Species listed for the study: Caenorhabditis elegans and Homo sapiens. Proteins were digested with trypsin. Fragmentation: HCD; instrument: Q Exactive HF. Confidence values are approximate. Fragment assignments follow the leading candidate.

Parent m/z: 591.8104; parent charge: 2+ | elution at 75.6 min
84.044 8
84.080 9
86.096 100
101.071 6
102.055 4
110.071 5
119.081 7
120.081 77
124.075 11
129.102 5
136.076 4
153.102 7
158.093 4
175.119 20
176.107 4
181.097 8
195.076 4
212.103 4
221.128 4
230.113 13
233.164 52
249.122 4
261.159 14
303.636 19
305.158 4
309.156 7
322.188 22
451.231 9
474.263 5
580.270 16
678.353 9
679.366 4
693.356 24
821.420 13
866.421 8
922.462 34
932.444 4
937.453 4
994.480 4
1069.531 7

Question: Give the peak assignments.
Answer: 175.119 [y1 +R], 322.188 [y2 +F], 451.231 [y3 +E], 580.270 [y4 +E], 693.356 [y5 +L], 821.420 [y6 +Q], 922.462 [y7 +T], 1069.531 [y8 +F], 261.159 [b2 +IF], 158.093 [y1-NH3], 305.158 [y2-NH3], 233.164 [a2], 212.103 [internal-TQ-H2O], 221.128 [internal-FT-CO], 230.113 [internal-TQ], 249.122 [internal-FT], 84.044 [imm E-H2O], 86.096 [imm L/I], 101.071 [imm Q], 102.055 [imm E], 120.081 [imm F]

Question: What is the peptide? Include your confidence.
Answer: IFTQLEEFR, confident

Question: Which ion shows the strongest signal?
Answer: m/z 86.096 = imm L/I; the immonium ion of leucine or isoleucine.

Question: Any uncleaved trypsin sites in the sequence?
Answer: Zero.